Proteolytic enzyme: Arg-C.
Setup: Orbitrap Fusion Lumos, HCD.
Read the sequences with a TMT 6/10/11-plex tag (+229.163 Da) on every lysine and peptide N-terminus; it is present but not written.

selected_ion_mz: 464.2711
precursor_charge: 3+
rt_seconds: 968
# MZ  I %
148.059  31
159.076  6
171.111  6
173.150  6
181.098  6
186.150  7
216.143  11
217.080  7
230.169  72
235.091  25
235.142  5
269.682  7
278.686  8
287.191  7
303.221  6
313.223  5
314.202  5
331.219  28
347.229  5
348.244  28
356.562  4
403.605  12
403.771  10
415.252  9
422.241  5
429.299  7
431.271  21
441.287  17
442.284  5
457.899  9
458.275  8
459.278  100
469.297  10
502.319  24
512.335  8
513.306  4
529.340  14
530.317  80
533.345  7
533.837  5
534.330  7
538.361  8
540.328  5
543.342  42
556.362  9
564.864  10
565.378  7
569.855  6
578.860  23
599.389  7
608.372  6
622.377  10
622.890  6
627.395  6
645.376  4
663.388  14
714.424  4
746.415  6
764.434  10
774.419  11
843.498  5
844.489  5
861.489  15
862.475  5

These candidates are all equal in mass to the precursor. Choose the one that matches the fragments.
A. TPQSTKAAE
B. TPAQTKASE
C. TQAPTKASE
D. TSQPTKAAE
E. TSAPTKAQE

Candidate C.

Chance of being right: 99%
Annotation: 459.28 [b2], 530.32 [b3], 230.17 [tag ion], 543.34 [b6²⁺], 148.06 [y1], 331.22 [b1], 235.09 [y2], 502.32 [a3], 578.86 [b7²⁺], 861.49 [y6], 663.39 [y4], 764.43 [y5], 622.38 [b8²⁺], 534.33 [b6-H2O²⁺], 217.08 [y2-H2O], 303.22 [a1], 569.86 [b7-H2O²⁺], 159.08 [int. AS], 422.24 [y6-H2O²⁺], 645.38 [y4-H2O]